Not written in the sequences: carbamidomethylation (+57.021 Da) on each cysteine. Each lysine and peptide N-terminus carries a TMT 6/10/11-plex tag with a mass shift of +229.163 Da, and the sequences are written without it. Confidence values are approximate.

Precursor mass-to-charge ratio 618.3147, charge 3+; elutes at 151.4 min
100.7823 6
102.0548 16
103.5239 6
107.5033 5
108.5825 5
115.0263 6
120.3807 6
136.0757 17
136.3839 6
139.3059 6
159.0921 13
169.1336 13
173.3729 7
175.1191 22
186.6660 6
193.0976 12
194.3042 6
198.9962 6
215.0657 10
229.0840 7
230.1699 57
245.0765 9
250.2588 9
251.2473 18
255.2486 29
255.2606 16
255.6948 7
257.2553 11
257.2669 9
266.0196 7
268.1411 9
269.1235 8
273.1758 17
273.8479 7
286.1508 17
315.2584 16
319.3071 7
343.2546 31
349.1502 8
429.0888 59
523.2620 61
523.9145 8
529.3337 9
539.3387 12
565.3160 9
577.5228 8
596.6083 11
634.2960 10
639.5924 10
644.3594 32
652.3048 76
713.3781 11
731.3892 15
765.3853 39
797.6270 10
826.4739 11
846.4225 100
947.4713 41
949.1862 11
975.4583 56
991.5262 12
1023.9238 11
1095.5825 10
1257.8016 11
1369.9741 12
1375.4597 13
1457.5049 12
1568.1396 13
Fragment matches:
y1	175.1191
y4	523.2620
y5	652.3048
y6	765.3853
b1	343.2546
b2	529.3337
b3	644.3594
b4	731.3892
b5	846.4225
b6	975.4583
y2-17	286.1508
y5-18	634.2960
b4-18	713.3781
a1	315.2584
a6	947.4713
int(DE)	245.0765
int(GYQ)	349.1502
immonium E	102.0548
immonium Y	136.0757
immonium W	159.0921
tag ion	230.1699
Rank 1: IWDSDELLEGYQR
Confidence in the match: 0.99
PTMs: only the fixed ones | Molecular formula: C80[13C]4H126N19[15N]O27 | Error: +0.9 ppm | Matched intensity: 56% | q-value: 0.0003

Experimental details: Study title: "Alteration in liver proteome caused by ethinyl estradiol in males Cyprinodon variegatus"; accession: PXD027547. The sample derives from Cyprinodon variegatus. Conditions of this sample: run type: fraction series; material: liver; sex: male; TMT mix: 5 ethinyl estradiol 100 ng/L pools and 5 solvent control (DMSO) pools; time: 7 days exposure. Protein digestion was performed with trypsin. Source instrument: LTQ Orbitrap Elite.